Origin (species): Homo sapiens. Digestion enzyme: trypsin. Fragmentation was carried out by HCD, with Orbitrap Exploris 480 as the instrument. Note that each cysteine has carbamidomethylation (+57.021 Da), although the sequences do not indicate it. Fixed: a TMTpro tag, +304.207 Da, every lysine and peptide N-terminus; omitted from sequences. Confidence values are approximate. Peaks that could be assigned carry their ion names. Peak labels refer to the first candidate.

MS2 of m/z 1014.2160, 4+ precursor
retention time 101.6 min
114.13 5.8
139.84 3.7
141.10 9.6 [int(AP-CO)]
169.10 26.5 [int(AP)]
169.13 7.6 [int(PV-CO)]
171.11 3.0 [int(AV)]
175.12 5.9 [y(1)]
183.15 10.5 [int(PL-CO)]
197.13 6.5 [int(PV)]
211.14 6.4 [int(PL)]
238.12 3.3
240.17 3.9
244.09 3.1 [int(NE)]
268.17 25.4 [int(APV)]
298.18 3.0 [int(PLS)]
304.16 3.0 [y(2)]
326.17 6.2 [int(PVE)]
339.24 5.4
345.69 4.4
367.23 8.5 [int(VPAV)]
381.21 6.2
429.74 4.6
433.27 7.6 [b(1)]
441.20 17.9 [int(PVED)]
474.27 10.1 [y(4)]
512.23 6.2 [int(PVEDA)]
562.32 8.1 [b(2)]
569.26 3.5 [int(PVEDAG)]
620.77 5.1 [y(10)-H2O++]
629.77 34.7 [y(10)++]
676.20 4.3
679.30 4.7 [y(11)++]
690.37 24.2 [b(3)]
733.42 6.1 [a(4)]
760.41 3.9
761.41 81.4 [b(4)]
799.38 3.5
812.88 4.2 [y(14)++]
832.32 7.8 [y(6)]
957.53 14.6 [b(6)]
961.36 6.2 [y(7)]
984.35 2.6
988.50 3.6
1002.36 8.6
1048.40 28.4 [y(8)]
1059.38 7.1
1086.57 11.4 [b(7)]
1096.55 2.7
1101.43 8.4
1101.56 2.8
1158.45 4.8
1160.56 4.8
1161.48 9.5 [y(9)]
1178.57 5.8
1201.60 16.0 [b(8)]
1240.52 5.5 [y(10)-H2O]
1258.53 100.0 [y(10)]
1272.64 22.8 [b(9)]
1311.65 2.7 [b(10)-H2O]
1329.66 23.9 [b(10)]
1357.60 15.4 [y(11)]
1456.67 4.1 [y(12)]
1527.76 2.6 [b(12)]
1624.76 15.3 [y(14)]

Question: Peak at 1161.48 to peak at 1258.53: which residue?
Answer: The observed gap, 97.05, agrees with the residue mass of proline (P), 97.05.

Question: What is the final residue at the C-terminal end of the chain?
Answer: R, that is, arginine.

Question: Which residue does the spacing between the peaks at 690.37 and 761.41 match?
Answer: That is a gap of 71.04, so it matches alanine (A) (residue mass 71.04).

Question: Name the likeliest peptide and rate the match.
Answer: QEQAPVEDAGPTGANEDDSDVPAVVPLSEY[+79.9663]DAVER [0.99]

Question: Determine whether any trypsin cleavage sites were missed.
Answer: There are none.